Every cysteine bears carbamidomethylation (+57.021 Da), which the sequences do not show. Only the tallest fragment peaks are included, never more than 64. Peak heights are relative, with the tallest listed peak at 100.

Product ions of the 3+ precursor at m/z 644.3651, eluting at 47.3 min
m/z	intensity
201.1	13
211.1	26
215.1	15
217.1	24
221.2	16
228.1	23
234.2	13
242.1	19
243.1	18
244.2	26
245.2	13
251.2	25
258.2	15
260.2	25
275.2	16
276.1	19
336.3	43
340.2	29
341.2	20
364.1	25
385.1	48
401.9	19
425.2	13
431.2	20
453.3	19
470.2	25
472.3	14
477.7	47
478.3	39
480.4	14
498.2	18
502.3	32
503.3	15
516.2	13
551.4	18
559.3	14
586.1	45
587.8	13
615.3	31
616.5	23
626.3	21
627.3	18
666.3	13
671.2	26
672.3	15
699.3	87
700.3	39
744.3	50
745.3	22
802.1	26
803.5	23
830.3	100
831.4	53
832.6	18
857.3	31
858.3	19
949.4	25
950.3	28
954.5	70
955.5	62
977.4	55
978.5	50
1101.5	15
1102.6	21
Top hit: TVRDNIMFPLEIAGVKK
Chance of being right: 0.99
Other contenders: n/a
Monoisotopic mass: 1930.0710 Da | Protein match: Methionine import ATP-binding protein MetN (metN, O32169) | Residues: 98-114 | Protein's organism: Bacillus subtilis | Order not fixed by the main ion series: T1-V2, R3-D4, G14-V15
Ion assignments: [(830.3, "b7"), (699.3, "b6"), (954.5, "y9"), (977.4, "b8"), (831.4, "b7 iso1"), (744.3, "y7"), (477.7, "y9^2"), (586.1, "b5"), (700.3, "b6 iso1"), (502.3, "y5"), (857.3, "y8"), (615.3, "y6"), (745.3, "y7 iso1"), (431.2, "y4"), (858.3, "y8 iso1"), (551.4, "y10^2"), (275.2, "y2"), (1101.5, "y10"), (503.3, "y5 iso1"), (480.4, "b8-H2O^2"), (472.3, "b4"), (201.1, "b2")]

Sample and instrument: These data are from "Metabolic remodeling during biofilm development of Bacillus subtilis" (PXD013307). Sample from Bacillus subtilis subsp. subtilis NCIB 3610 = ATCC 6051 = DSM 10. The sample: strain: NCIB 3610; material: pellicle biofilm cells; time: 28 h. The protease here was trypsin. Fragmentation method: HCD. Fragment m/z values are accurate only to about 0.5.